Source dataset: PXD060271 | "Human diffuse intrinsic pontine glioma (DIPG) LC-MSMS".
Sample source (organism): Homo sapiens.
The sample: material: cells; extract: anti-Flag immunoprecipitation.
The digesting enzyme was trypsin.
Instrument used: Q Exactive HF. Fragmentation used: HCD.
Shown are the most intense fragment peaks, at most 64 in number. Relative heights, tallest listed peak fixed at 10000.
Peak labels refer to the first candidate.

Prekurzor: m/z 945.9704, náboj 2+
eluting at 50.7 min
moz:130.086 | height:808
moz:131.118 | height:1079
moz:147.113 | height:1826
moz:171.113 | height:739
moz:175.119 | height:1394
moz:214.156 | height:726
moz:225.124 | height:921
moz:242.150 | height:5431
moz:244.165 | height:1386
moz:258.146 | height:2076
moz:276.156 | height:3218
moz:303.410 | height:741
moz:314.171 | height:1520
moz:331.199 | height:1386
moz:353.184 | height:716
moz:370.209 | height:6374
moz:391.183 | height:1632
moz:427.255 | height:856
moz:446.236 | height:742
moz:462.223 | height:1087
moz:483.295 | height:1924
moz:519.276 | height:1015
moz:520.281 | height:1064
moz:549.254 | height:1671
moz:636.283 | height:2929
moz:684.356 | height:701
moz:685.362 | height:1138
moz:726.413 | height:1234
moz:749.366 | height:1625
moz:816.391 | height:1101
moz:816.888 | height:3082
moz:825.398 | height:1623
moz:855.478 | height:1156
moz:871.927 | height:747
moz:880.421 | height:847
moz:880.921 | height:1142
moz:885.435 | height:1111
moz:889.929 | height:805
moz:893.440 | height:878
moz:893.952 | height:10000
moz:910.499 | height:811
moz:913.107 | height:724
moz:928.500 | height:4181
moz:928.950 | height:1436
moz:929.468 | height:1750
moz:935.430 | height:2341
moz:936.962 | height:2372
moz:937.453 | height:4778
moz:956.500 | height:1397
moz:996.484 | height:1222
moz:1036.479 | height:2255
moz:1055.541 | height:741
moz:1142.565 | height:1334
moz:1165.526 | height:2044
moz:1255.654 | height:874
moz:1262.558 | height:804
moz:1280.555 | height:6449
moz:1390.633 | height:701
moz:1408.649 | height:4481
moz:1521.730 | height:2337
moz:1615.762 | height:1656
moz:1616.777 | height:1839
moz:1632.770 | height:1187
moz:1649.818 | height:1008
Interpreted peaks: 147.113: y_1+; 276.156: y_2+; 391.183: y_3+; 462.223: y_4+; 549.254: y_5+; 636.283: y_6+; 749.366: y_7+; 935.430: y_9+; 1036.479: y_10+; 1165.526: y_11+; 1280.555: y_12+; 1408.649: y_13+; 1521.730: y_14+; 825.398: y_15++; 242.150: b_2+; 370.209: b_3+; 483.295: b_4+; 726.413: b_6+; 956.500: b_8+; 1142.565: b_10+; 1255.654: b_11+; 1615.762: b_15+; 130.086: y_1-NH3+; 258.146: y_2-H2O+; 1262.558: y_12-H2O+; 1390.633: y_13-H2O+; 1632.770: y_15-NH3+; 816.391: y_15-H2O++; 816.888: y_15-NH3++; 880.421: y_16-H2O++; 880.921: y_16-NH3++; 225.124: b_2-NH3+; 353.184: b_3-NH3+; 996.484: b_9-NH3+; 214.156: a_2+; 936.962: precursor-H2O++; 937.453: precursor-NH3++; 1616.777: b_15+ iso1
Assignment: LQQLKDETGELSSADEK (confident)
PTMs: none
Chemical formula: C78H131N21O33
Backbone bonds with an ion: 14 of 16
Source protein: Regulator of nonsense transcripts 1 (UPF1, Q92900)
Residues: 588-604
Precursor neutral mass: 1889.926 Da